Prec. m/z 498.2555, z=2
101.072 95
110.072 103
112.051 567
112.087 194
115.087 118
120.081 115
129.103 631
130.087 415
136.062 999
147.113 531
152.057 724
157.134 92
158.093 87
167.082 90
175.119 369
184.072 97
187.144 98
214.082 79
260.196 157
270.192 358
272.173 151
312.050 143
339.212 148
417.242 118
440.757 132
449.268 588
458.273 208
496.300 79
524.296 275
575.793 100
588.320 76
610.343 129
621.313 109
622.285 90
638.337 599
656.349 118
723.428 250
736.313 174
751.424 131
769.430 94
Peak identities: 129.103 = y1-H2O | 638.337 = b6-H3PO4 | 449.268 = prec-H3PO4²⁺ | 147.113 = y1 | 130.087 = y1-NH3 | 270.192 = b2 | 524.296 = b5-H3PO4 | 112.087 = immonium R-NH3 | 736.313 = b6 | 260.196 = y2 | 339.212 = b3-H3PO4 | 751.424 = b7-H3PO4 | 101.072 = immonium Q
Peptide matches:
1. RLS[+79.9663]GQNLK | confident, 99%
Modified residues: phosphorylation on S3; Chemical formula: C38H71N14O15P; Monoisotopic mass: 994.4961 Da; Mass error: +0.4 ppm; Cleavages seen: 3 of 7; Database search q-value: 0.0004; Protein match: MIT domain-containing protein (NCU05926, Q7S0P7); Position in protein: 885-892; Measured neutral mass: 994.496 Da; Residues whose order the peaks leave open: R1-L2, S3-N6

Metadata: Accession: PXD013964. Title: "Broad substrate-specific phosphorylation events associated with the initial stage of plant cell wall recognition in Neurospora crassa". The biological source of the sample is Neurospora crassa. The sample: strain: FGSC 2489; genotype: wild type; medium: Vogel's salts, pre-grown on 2% sucrose; treatment: D-galacturonic acid + L-rhamnose; dose: 1 mM each; time: 2 minute; extract: IMAC phosphopeptide enrichment. Cleavage enzyme: trypsin. Instrument used: Q Exactive.